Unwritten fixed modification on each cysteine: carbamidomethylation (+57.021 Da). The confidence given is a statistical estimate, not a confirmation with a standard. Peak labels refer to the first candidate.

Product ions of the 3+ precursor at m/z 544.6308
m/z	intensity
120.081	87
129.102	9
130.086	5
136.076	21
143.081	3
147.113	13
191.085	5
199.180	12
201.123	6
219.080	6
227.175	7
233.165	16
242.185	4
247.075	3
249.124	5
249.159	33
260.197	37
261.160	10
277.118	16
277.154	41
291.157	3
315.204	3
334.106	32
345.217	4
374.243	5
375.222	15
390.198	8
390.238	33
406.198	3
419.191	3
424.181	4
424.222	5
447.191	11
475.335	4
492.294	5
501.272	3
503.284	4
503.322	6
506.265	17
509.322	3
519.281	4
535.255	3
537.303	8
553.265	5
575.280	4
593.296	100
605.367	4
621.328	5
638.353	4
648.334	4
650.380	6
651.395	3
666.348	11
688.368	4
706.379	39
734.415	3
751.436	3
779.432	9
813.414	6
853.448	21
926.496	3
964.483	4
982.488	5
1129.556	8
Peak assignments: 593.296 = y5+, 120.081 = F immonium, 277.154 = b2+, 706.379 = y6+, 260.197 = y2+, 249.159 = a2+, 390.238 = b3+, 334.106 = int. SMD, 853.448 = y7+, 136.076 = Y immonium, 506.265 = y4+, 233.165 = int. IF-CO, 277.118 = int. FE, 375.222 = y3+, 147.113 = y1+, 199.180 = int. LI-CO, 447.191 = int. LSMD, 261.160 = int. IF, 779.432 = b6+, 129.102 = y1-H2O+, 537.303 = int. YLIF, 1129.556 = y9+, 390.198 = int. IFE, 227.175 = int. LI, 219.080 = int. SM, 503.322 = b4+, 201.123 = int. LS, 249.124 = int. FE-CO, 374.243 = int. LIF, 130.086 = y1-NH3+, 982.488 = y8+, 191.085 = int. SM-CO, 503.284 = int. LIFE, 242.185 = y2-H2O+, 964.483 = y8-H2O+, 688.368 = y6-H2O+, 575.280 = y5-H2O+, 247.075 = int. MD, 926.496 = b7+, 751.436 = a6+
Assignment: LYLIFEFLSMDLK 0.99
Formula: C80H122N14O20S; Calculated monoisotopic mass: 1630.8681 Da; Mass error: +1.5 ppm; Share of listed intensity explained: 87%; Cleavages seen: 11 of 12; Source protein: Cyclin-dependent kinase 1 (CDK1, P06493); Position in protein: 76-88; Protein's organism: Homo sapiens; Neutral mass: 1630.871 Da; Residues the ladder does not order: L1-Y2

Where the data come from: Sample source (organism): Homo sapiens. Protease: trypsin. Fragmentation method: HCD.